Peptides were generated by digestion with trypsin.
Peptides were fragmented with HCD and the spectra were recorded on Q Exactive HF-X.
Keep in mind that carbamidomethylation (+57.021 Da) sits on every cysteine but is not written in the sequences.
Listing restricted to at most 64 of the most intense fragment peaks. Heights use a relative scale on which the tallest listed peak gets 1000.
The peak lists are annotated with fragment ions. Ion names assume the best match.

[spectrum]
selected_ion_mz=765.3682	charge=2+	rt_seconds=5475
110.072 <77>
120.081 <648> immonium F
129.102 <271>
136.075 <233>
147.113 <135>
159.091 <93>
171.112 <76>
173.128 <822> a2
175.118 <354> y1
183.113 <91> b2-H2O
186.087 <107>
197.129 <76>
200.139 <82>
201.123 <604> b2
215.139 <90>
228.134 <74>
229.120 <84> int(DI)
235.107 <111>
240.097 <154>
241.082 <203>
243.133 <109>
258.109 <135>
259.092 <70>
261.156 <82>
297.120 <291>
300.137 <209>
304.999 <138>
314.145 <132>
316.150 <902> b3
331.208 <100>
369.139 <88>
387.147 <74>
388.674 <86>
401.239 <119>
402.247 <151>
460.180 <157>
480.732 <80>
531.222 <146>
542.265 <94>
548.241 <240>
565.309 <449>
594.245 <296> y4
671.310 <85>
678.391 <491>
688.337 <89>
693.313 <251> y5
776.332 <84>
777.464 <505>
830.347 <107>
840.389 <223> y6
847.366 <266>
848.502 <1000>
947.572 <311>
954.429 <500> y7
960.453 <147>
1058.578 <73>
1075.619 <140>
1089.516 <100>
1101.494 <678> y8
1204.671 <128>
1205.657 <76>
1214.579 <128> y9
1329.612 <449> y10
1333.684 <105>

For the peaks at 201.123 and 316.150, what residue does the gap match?
Gap of 115.027 observed, consistent with residue mass 115.027 for aspartate (D).

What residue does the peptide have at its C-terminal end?
Arginine, written R.

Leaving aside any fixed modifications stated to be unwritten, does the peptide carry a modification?
No modification to report.

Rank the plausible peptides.
TVDIFNFVCQMR
Certainty: 99%